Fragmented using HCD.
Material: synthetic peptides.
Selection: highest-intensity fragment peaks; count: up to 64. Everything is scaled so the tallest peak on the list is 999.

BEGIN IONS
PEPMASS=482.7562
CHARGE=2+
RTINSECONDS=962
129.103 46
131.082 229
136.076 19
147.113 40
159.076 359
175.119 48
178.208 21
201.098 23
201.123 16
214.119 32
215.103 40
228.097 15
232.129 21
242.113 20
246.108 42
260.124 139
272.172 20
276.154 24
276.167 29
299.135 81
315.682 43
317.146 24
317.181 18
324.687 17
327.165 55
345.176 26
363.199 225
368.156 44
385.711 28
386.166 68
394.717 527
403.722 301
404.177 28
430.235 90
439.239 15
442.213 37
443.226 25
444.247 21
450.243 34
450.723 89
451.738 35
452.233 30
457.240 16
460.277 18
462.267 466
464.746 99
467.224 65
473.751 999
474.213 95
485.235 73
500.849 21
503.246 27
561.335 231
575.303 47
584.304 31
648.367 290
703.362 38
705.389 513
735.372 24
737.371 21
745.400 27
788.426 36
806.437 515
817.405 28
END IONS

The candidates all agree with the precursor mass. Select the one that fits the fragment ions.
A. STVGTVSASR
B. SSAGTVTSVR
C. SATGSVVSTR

SATGSVVSTR, option C.

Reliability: 0.99
What each peak is:
| m/z | ion |
|---|---|
| 175.119 | y1 |
| 276.167 | y2 |
| 363.199 | y3 |
| 462.267 | y4 |
| 561.335 | y5 |
| 648.367 | y6 |
| 324.687 | y6^2+ |
| 705.389 | y7 |
| 806.437 | y8 |
| 403.722 | y8^2+ |
| 439.239 | y9^2+ |
| 159.076 | b2 |
| 260.124 | b3 |
| 317.146 | b4 |
| 404.177 | b5 |
| 503.246 | b6 |
| 315.682 | y6-18^2+ |
| 788.426 | y8-18 |
| 394.717 | y8-18^2+ |
| 430.235 | y9-18^2+ |
| 242.113 | b3-18 |
| 299.135 | b4-18 |
| 386.166 | b5-18 |
| 485.235 | b6-18 |
| 584.304 | b7-18 |
| 131.082 | a2 |
| 232.129 | a3 |
| 473.751 | prec-18^2+ |
| 228.097 | int. TGS-18 |
| 246.108 | int. TGS |
| 345.176 | int. TGSV |